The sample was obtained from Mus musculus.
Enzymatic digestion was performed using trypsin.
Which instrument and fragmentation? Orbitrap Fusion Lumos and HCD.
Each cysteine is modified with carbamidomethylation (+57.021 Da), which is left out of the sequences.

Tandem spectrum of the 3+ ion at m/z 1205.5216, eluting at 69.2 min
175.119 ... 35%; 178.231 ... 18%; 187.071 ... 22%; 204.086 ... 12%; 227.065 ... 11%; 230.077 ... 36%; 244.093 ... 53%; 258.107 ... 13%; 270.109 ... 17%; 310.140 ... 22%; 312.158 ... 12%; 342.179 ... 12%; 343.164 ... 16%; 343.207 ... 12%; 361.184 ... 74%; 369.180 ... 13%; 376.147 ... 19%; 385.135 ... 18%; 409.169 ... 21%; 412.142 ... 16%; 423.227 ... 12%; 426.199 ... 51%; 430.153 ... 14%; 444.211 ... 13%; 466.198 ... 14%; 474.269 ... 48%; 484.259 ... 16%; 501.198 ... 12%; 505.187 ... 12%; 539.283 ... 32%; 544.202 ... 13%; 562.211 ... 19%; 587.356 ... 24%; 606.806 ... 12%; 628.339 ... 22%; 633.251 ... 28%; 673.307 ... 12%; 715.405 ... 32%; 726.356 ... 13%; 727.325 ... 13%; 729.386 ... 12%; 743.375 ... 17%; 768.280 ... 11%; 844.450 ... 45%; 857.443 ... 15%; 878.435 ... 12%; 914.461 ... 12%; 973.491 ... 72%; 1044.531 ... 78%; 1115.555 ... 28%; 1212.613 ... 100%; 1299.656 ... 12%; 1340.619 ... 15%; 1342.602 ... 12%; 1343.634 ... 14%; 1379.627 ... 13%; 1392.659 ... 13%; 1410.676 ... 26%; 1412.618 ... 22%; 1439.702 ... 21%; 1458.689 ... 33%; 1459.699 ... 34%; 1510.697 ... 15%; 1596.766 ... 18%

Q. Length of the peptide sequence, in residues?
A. 33 amino acid residues.

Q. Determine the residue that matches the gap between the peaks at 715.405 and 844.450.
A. The residue mass of glutamate (E) is 129.043, which matches the gap of 129.045.

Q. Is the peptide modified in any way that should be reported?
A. Modified: yes (phosphorylation on S17 and phosphorylation on S22).

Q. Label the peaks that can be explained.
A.
ion	m/z
y1	175.119
y3	361.184
y4	474.269
y5	587.356
y6	715.405
y7	844.450
y8	973.491
y9	1044.531
y10	1115.555
y11	1212.613
y11^2+	606.806
y12	1379.627
b4	369.180
b13	1340.619
b14	1439.702
y13-H3PO4	1410.676
y15-H3PO4	1596.766
b5-H2O	466.198
int. GE	187.071
int. DQ	244.093
int. EQ	258.107
int. DGP	270.109
int. PDV	312.158
int. DQV	343.164
int. DGPD	385.135

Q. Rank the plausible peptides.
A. VDGPDVALKDSDQVAQS(ph)DGEES(ph)PAAEEQLLGER
Estimated probability: 98%
Alternative assignments: none close

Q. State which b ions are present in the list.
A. b4, b13 and b14.

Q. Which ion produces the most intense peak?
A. It is y11 at m/z 1212.613: the last 11 residues (PAAEEQLLGER), charge 1+.

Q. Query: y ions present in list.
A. y1, y3, y4, y5, y6, y7, y8, y9, y10, y11 and y12.

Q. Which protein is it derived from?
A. Protein transport protein Sec31A (Sec31a, Q3UPL0), residues 510 to 542.